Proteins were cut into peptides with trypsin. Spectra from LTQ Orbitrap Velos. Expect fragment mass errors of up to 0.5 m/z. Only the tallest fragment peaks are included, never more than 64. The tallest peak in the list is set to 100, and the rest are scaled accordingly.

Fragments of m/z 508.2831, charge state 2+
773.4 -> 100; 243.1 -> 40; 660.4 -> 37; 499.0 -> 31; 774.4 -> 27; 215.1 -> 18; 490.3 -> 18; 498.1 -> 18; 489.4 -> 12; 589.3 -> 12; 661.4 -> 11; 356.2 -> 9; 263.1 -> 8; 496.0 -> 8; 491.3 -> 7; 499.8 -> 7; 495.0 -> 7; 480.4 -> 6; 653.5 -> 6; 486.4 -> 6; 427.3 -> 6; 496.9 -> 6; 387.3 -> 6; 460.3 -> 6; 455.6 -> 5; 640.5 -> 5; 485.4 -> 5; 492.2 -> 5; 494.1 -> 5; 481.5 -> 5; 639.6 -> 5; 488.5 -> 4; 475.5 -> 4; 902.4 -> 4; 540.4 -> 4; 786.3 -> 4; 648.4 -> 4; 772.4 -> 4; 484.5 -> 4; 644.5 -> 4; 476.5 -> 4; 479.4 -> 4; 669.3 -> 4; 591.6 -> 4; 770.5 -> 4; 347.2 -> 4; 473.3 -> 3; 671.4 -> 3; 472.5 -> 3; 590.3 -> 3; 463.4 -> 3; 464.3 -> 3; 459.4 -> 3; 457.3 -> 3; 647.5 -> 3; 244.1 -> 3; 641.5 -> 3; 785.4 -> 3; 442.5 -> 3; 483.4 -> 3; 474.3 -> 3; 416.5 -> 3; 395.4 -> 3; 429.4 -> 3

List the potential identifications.
LEIAELAEK
Confidence: 0.99

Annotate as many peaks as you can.
y7 (773.4), b2 (243.1), y6 (660.4), p-H2O(2+) (499.0), y7 isotope (774.4), a2 (215.1), y5 (589.3), y6 isotope (661.4), b3 (356.2), b4 (427.3), y4 (460.3), y8 (902.4), b6 (669.3), y3 (347.2), y5 isotope (590.3)

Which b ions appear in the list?
b2, b3, b4 and b6.

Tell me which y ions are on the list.
y3, y4, y5, y6, y7 and y8.

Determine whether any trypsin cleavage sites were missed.
No missed sites.